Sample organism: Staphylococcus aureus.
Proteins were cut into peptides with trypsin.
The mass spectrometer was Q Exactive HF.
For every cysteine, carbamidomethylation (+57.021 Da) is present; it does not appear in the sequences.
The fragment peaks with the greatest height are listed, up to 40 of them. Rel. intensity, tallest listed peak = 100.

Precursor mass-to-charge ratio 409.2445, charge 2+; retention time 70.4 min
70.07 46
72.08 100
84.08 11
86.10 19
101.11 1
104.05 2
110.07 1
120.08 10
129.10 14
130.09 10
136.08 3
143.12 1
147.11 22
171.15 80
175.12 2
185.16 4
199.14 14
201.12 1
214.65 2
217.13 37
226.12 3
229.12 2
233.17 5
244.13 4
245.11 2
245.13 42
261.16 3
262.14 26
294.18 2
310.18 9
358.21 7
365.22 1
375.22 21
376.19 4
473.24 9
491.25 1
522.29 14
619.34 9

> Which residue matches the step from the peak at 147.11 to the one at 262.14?
That is a gap of 115.03, so it matches aspartate (D) (residue mass 115.03).

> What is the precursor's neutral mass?
A neutral mass of 816.474 Da follows from (m/z − 1.00728) × 2.

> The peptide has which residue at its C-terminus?
Lysine, K.

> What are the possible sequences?
VVPFLDK, probability 0.99

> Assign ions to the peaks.
70.07 imm P, 72.08 imm V, 84.08 imm K-NH3, 86.10 imm L/I, 101.11 imm K, 120.08 imm F, 129.10 y1-H2O, 130.09 y1-NH3, 147.11 y1, 171.15 a2, 199.14 b2, 201.12 internal LD-CO, 217.13 internal PF-CO, 229.12 internal LD, 233.17 internal FL-CO, 244.13 y2-H2O, 245.11 y2-NH3, 245.13 internal PF, 261.16 internal FL, 262.14 y2, 310.18 y5 2+, 358.21 internal PFL, 375.22 y3, 376.19 internal FLD, 473.24 internal PFLD, 522.29 y4, 619.34 y5